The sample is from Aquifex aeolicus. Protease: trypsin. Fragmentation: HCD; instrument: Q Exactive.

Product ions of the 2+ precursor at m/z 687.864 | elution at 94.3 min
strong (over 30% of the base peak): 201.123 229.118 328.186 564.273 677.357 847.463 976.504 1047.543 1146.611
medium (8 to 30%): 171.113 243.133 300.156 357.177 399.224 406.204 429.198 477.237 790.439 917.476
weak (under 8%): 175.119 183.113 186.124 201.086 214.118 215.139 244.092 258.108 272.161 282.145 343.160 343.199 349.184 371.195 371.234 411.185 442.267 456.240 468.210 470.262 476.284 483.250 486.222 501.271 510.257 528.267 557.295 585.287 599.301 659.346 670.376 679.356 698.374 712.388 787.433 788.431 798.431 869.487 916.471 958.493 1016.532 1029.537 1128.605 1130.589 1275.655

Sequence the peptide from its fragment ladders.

At charge 2+, a precursor m/z of 687.864 gives a neutral mass of 1373.713 Da.

y series | from C-terminus | start H2O + H+ (19.018):
y1 175.119: +156.101 = R
y3 349.184: +174.065 = a mass that would fit S + S
y4 406.204: +57.020 = G
y5 477.237: +71.033 = A
y6 564.273: +87.036 = S
y7 677.357: +113.084 = L/I
y8 790.439: +113.082 = L/I
y9 847.463: +57.024 = G
y10 976.504: +129.041 = E
y11 1047.543: +71.039 = A
y12 1146.611: +99.068 = V
y13 1275.655: +129.044 = E
The whole peptide (MH+) lies 99.07 above the last y ion, matching V

From the N-terminus, the b series, with one proton (1.007) as its origin:
b2 229.118: +228.111 = a gap that fits D + L/I, or E + V, or M + P (order open)
b3 328.186: +99.068 = V
b4 399.224: +71.038 = A
b5 528.267: +129.043 = E
b6 585.287: +57.020 = G
b7 698.374: +113.087 = L/I

Sequence with mass gaps: VEVAEGLLSAG[174.065]R. L stands for leucine or isoleucine, which have the same mass.

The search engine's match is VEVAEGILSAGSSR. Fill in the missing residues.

SS weighs 174.064, for the gap of 174.065.
The peptide's calculated mass is 1373.715 Da.

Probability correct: 0.99
Peak identities: 175.119 is y1; 349.184 is y3; 406.204 is y4; 477.237 is y5; 564.273 is y6; 677.357 is y7; 790.439 is y8; 847.463 is y9; 976.504 is y10; 1047.543 is y11; 1146.611 is y12; 1275.655 is y13; 229.118 is b2; 328.186 is b3; 399.224 is b4; 528.267 is b5; 585.287 is b6; 698.374 is b7; 659.346 is y7-18; 958.493 is y10-18; 1029.537 is y11-18; 1128.605 is y12-18; 510.257 is b5-18; 201.123 is a2; 557.295 is a6; 670.376 is a7; 679.356 is parent-17^2+; 171.113 is VA internal; 201.086 is AE internal; 258.108 is AEG internal; 272.161 is LSA internal; 282.145 is EVA-18 internal; 300.156 is EVA internal; 357.177 is VAEG internal; 371.195 is AEGI internal; 429.198 is EVAE internal